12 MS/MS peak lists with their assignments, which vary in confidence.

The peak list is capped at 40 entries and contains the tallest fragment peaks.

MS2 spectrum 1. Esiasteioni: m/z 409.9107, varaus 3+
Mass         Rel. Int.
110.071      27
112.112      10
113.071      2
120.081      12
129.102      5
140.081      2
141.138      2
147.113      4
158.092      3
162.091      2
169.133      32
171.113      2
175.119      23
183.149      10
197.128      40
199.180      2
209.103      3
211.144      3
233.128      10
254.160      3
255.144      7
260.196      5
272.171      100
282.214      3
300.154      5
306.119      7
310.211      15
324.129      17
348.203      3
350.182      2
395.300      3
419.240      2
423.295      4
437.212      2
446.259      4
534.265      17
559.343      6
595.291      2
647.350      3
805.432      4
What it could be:
1) (+26)-LGLIPIHADPR [85%]
Modifications: an acetaldehyde adduct on the N-terminus
Intensity explained: 82%
Ions assigned:
- 110.071: immonium H
- 112.112: a1
- 158.092: y1-NH3
- 169.133: a2
- 171.113: internal GL
- 175.119: y1
- 183.149: internal IP-CO
- 197.128: b2
- 209.103: internal HA
- 211.144: internal IP
- 254.160: y2-H2O
- 255.144: y2-NH3
- 272.171: y2
- 282.214: a3
- 310.211: b3
- 324.129: internal HAD
- 348.203: internal PIH
- 395.300: a4
- 419.240: internal PIHA
- 423.295: b4
- 437.212: internal IHAD
- 534.265: internal PIHAD
- 595.291: y5
- 805.432: y7

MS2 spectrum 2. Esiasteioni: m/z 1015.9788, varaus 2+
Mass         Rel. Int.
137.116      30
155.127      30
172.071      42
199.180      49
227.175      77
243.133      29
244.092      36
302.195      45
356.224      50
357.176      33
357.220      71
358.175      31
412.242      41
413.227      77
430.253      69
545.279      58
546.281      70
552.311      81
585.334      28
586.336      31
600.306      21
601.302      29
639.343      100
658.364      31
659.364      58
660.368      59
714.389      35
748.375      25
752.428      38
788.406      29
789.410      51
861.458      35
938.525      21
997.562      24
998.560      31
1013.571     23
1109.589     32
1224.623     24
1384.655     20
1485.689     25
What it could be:
1) GNLNFTC(cam)DGNSVISPVGNR(+10) [99%]
Modifications: carbamidomethylation on C7 and a heavy SILAC label on R19
Intensity explained: 23%
Ions assigned:
- 172.071: b2
- 552.311: y5
- 639.343: y6
- 752.428: y7
- 938.525: y9
- 1109.589: y11
- 1224.623: y12
- 1384.655: y13
- 1485.689: y14

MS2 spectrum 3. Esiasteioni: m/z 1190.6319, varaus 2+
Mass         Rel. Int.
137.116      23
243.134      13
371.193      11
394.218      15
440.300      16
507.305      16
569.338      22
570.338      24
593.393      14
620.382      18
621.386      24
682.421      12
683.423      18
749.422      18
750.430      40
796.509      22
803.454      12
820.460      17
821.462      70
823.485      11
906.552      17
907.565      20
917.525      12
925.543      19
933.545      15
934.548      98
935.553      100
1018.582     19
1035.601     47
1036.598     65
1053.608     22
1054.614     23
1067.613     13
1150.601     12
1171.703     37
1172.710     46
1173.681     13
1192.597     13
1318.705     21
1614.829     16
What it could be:
1) QQPTPLTPAQPAPAPAPATTTGTR(+10) [55%]
2) LEQLKTVLEM(ox)YGHFSGINRK with an M+1 precursor [15%]
Ions assigned under the best match:
- 1150.601: y12
- 1318.705: y14
- 1614.829: y17

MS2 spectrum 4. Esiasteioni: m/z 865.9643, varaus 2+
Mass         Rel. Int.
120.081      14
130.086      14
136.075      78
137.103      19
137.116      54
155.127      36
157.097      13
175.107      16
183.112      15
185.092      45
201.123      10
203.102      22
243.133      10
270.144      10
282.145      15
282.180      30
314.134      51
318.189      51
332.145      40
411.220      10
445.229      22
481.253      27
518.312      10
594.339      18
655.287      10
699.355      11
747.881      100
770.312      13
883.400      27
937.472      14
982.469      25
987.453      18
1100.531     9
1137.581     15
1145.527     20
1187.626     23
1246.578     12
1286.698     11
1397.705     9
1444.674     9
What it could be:
1) TTELVNK(+8)DLDIYYK(+8) [99%]
Modifications: a heavy SILAC label on K7 and a heavy SILAC label on K14
Intensity explained: 56%
Ions assigned:
- 136.075: immonium Y
- 137.116: y1-H2O
- 155.127: y1
- 175.107: a2
- 185.092: b2-H2O
- 203.102: b2
- 243.133: internal EL
- 314.134: b3-H2O
- 318.189: y2
- 332.145: b3
- 445.229: b4
- 481.253: y3
- 594.339: y4
- 937.472: y7
- 1137.581: b10
- 1187.626: y9
- 1286.698: y10

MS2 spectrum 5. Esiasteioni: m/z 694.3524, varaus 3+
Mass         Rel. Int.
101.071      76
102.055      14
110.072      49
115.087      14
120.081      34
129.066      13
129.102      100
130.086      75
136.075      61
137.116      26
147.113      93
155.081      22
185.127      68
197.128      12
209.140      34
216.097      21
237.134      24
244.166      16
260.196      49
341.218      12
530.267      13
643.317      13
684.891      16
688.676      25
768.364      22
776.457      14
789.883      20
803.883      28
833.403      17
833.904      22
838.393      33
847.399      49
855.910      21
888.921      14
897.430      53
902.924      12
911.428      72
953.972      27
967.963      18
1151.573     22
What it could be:
1) NRE(cam)ELGFRPEYSASQLK [15%]
2) NREE(cam)LGFRPEYSASQLK [15%]
Ions assigned under the best match:
- 101.071: immonium Q
- 102.055: immonium E
- 120.081: immonium F
- 129.102: y1-H2O
- 130.086: y1-NH3
- 136.075: immonium Y
- 147.113: y1
- 216.097: internal SQ
- 260.196: y2
- 530.267: b8^2
- 643.317: b10^2
- 688.676: p-NH3^3
- 768.364: b12^2
- 803.883: b13^2
- 838.393: b14-H2O^2
- 847.399: b14^2
- 897.430: y15-NH3^2
- 911.428: b15^2
- 967.963: b16^2

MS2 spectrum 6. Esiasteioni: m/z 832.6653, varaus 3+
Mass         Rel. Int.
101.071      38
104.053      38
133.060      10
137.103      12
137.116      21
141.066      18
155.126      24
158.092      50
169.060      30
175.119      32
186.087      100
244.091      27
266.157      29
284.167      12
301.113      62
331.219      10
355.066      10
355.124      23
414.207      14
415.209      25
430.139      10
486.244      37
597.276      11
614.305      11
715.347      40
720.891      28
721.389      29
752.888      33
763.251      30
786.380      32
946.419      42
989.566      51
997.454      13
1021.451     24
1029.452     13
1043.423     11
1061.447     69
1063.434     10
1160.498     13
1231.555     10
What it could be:
1) NADMSEDMQQDAVDC(cam)ATQAMEK(+8) [99%]
Modifications: carbamidomethylation on C15 and a heavy SILAC label on K22
Intensity explained: 69%
Ions assigned:
- 101.071: immonium Q
- 104.053: immonium M
- 137.116: y1-H2O
- 155.126: y1
- 158.092: a2
- 169.060: b2-NH3
- 186.087: b2
- 244.091: internal QD
- 266.157: y2-H2O
- 284.167: y2
- 301.113: b3
- 415.209: y3
- 486.244: y4
- 597.276: y5-NH3
- 614.305: y5
- 715.347: y6
- 763.251: b7
- 786.380: y7
- 946.419: y8
- 1043.423: y9-H2O
- 1061.447: y9
- 1160.498: y10
- 1231.555: y11

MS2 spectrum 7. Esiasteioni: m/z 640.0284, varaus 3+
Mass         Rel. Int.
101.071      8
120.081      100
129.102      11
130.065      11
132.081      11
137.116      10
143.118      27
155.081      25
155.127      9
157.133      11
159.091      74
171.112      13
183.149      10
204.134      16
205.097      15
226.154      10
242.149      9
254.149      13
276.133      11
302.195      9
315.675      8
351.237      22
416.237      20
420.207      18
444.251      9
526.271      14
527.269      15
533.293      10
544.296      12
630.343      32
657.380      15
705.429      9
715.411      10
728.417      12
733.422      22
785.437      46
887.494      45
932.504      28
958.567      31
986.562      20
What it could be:
1) ALR(+10)PPTSPGVFGALQNFK(+8) [99%]
Modifications: a heavy SILAC label on R3 and a heavy SILAC label on K18
Intensity explained: 67%
Ions assigned:
- 101.071: immonium Q
- 120.081: immonium F
- 137.116: y1-H2O
- 155.081: internal PG
- 155.127: y1
- 157.133: a2
- 205.097: internal FG
- 242.149: internal LQ
- 254.149: internal PGV
- 276.133: internal FGA
- 302.195: y2
- 351.237: b3
- 416.237: y3
- 444.251: b9^2
- 527.269: y4-NH3
- 544.296: y4
- 657.380: y5
- 705.429: a7
- 715.411: b7-H2O
- 728.417: y6
- 733.422: b7
- 785.437: y7
- 887.494: b9
- 932.504: y8
- 958.567: a10
- 986.562: b10

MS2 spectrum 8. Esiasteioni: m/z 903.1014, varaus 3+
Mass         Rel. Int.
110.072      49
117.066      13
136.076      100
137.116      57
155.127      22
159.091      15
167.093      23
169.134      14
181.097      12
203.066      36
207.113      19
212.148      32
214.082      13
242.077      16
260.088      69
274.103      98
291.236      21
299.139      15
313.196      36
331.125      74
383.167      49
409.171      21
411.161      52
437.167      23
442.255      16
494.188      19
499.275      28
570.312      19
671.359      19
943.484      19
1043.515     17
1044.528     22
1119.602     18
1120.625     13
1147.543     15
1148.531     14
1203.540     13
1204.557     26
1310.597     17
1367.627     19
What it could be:
1) TDGHPVMAAGSPC(cam)GHIGLWDLEDK(+8)K(+8) [60%]
Ions assigned:
- 110.072: immonium H
- 137.116: y1-H2O
- 155.127: y1
- 159.091: immonium W
- 274.103: b3
- 291.236: y2
- 383.167: a4
- 411.161: b4
- 1119.602: y9

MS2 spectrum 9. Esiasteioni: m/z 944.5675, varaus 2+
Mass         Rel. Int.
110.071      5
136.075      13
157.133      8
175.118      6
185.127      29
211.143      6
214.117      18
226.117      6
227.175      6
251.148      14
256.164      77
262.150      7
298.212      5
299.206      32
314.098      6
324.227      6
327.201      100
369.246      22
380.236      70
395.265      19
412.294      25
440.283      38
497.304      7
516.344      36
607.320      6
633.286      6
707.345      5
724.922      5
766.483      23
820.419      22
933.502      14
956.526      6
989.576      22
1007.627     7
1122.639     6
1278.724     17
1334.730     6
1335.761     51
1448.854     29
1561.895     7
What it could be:
1) LAAAILGGVDQIHIK(+8)PGAK(+8) [99%]
Modifications: a heavy SILAC label on K15 and a heavy SILAC label on K19
Intensity explained: 74%
Ions assigned:
- 110.071: immonium H
- 157.133: a2
- 185.127: b2
- 214.117: internal AAA
- 226.117: internal PGA
- 227.175: internal IL
- 251.148: internal IH
- 256.164: b3
- 298.212: internal AIL
- 299.206: a4
- 327.201: b4
- 369.246: internal AAIL
- 380.236: y4
- 440.283: b5
- 516.344: y5
- 724.922: y14^2
- 766.483: b9
- 1007.627: y9
- 1122.639: b12
- 1335.761: y13
- 1448.854: y14

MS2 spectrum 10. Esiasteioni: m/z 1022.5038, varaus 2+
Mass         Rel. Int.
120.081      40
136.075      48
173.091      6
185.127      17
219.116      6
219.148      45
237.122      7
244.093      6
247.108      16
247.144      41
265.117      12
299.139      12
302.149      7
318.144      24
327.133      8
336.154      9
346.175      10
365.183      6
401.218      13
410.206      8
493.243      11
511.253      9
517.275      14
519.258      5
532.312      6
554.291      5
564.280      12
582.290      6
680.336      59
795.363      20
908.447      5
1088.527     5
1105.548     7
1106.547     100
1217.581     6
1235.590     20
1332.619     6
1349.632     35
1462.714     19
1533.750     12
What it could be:
1) FVYTALNEPTIDYGFQR(+10) [99%]
Modifications: a heavy SILAC label on R17
Intensity explained: 88%
Ions assigned:
- 120.081: immonium F
- 136.075: immonium Y
- 173.091: internal TA
- 185.127: y1
- 219.148: a2
- 237.122: internal YT-CO
- 244.093: internal NE
- 247.108: internal YT-H2O
- 247.144: b2
- 265.117: internal YT
- 318.144: internal YTA-H2O
- 336.154: internal YTA
- 410.206: b3
- 493.243: b4-H2O
- 511.253: b4
- 517.275: y4
- 554.291: a5
- 564.280: b5-H2O
- 582.290: b5
- 680.336: y5
- 795.363: y6
- 908.447: y7
- 1088.527: y9-H2O
- 1106.547: y9
- 1217.581: y10-H2O
- 1235.590: y10
- 1349.632: y11
- 1462.714: y12
- 1533.750: y13

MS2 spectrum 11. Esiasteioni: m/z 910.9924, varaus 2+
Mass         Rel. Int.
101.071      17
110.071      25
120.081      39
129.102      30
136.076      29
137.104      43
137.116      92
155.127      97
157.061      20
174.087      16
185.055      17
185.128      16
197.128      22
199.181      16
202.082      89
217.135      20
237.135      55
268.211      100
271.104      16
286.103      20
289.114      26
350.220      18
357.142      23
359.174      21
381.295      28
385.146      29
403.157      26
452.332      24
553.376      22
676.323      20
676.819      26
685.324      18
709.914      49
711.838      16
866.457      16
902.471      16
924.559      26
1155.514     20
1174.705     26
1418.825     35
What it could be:
1) SNSNPFNK(+8)EELTAILK(+8) [99%]
Modifications: a heavy SILAC label on K8 and a heavy SILAC label on K16
Intensity explained: 70%
Ions assigned:
- 120.081: immonium F
- 137.116: y1-H2O
- 155.127: y1
- 174.087: a2
- 185.055: b2-NH3
- 185.128: internal AI
- 202.082: b2
- 268.211: y2
- 271.104: b3-H2O
- 289.114: b3
- 359.174: internal NPF
- 381.295: y3
- 385.146: b4-H2O
- 403.157: b4
- 452.332: y4
- 553.376: y5
- 676.323: b12-H2O^2
- 676.819: b12-NH3^2
- 685.324: b12^2
- 709.914: y12^2
- 711.838: b13-H2O^2
- 902.471: p-NH3^2
- 1155.514: b10
- 1174.705: y10
- 1418.825: y12

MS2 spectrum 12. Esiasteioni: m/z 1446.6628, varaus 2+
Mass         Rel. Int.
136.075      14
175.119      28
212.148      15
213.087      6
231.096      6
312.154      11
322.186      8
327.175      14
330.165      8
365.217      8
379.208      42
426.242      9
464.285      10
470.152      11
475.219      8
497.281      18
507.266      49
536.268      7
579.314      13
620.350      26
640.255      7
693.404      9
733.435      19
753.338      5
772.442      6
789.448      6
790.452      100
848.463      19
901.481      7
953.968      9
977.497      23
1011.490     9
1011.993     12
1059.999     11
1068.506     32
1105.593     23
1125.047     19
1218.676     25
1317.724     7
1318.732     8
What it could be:
1) EENDLGLFGYWQTEEYQPPVAVDGK(+8) [90%]
Modifications: a heavy SILAC label on K25
Intensity explained: 38%
Ions assigned:
- 136.075: immonium Y
- 212.148: y2
- 231.096: a2
- 327.175: y3
- 365.217: internal PPVA
- 426.242: y4
- 464.285: internal PPVAV
- 470.152: b4-H2O
- 497.281: y5
- 579.314: internal PPVAVD
- 640.255: b6-H2O
- 693.404: y7
- 753.338: b7-H2O
- 772.442: y8-H2O
- 790.452: y8
- 901.481: y9-NH3

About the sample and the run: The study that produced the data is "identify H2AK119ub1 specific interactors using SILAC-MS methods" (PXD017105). Taxonomy: Homo sapiens. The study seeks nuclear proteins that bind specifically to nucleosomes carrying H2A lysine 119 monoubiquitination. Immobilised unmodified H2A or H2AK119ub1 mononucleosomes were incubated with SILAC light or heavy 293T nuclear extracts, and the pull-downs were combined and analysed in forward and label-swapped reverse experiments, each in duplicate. The protein sample was treated with trypsin for digestion. Run on Q Exactive, fragmented with HCD.